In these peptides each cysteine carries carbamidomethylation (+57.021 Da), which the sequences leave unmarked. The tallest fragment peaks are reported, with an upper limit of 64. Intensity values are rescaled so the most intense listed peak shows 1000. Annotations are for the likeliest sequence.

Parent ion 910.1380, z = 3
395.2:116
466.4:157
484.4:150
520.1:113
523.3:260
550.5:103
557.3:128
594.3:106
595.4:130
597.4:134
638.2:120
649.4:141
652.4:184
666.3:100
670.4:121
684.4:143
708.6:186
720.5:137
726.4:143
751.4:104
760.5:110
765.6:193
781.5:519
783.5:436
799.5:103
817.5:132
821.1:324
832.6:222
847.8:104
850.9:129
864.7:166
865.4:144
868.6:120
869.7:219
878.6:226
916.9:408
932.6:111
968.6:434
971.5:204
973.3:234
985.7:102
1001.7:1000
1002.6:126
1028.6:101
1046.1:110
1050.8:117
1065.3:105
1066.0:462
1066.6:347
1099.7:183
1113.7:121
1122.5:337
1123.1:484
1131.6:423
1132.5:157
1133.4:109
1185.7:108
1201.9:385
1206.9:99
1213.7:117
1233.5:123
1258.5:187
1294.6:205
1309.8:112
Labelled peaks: 466.4 (y3 +YRK) | 523.3 (y4 +G) | 638.2 (y5 +D) | 751.4 (y6 +I) | 1028.6 (y8 +NY) | 1099.7 (y9 +A) | 550.5 (y9²⁺) | 916.9 (y16²⁺) | 1001.7 (y18²⁺ +GI) | 1066.6 (y19²⁺ +E) | 1123.1 (y20²⁺ +I) | 1201.9 (y22²⁺ +SA) | 1258.5 (y23²⁺ +L) | 484.4 (b5) | 597.4 (b6 +I) | 726.4 (b7 +E) | 783.5 (b8 +G) | 1050.8 (b11 +IPG) | 1046.1 (b20²⁺) | 1213.7 (b23²⁺ +DGY) | 878.6 (b9-H2O) | 708.6 (b14²⁺ or b7-H2O) | 868.6 (y15²⁺ or a9)
Likeliest peptide: VLLSAIEGIPGSDYVN(deam)ANYIDGYRK, 0.55 or VLLSAIEGIPGSDYVNANYIDGYRK via the M+1 peak, 0.25
Measured neutral mass: 2727.392 Da

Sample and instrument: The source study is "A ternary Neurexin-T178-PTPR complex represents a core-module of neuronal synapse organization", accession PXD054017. Species in the dataset: Mus musculus and Rattus norvegicus. Sample details: material: brain membrane fraction; treatment: affinity purification with anti-NRX1-3; method: Orbitrap Elite, CID top10. Proteins were cut into peptides with trypsin. Fragment tolerance: 0.5 m/z.